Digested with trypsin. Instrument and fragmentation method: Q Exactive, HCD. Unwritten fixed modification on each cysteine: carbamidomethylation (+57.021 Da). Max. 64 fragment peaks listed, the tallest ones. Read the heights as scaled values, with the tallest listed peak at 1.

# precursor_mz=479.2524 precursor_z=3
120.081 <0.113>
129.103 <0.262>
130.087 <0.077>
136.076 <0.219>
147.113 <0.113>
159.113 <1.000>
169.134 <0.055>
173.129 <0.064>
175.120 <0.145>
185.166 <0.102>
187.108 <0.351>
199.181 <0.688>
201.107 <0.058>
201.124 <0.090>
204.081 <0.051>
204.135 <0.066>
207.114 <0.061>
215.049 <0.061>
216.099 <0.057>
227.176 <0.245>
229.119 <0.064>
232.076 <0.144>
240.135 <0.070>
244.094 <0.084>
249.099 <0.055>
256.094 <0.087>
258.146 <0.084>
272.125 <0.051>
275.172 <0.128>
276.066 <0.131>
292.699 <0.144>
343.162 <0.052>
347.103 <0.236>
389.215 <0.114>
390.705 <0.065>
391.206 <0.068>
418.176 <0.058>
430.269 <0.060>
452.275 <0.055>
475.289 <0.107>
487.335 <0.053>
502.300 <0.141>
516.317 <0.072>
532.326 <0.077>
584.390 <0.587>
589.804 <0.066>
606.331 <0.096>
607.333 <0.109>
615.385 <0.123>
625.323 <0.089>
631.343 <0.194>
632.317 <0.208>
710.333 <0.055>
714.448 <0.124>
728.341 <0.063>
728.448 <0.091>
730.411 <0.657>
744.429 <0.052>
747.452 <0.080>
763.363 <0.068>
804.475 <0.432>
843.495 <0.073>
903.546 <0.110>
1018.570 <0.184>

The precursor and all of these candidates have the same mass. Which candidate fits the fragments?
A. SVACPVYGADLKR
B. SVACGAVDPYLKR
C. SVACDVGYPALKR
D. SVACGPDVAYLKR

SVACDVGYPALKR, choice C. b and y ions matched in the spectrum: 7 for A, 7 for B, 14 for C and 7 for D.

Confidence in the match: 99%
Matched peaks:
175.120: y1+
487.335: y4+
584.390: y5+
292.699: y5++
747.452: y6+
804.475: y7+
903.546: y8+
452.275: y8++
1018.570: y9+
589.804: y10++
625.323: y11++
187.108: b2+
258.146: b3+
418.176: b4+
240.135: b3-H2O+
159.113: a2+
204.081: int(AC-CO)
232.076: int(AC)
272.125: int(DVG)
276.066: int(CD)
347.103: int(ACD)
136.076: imm(Y)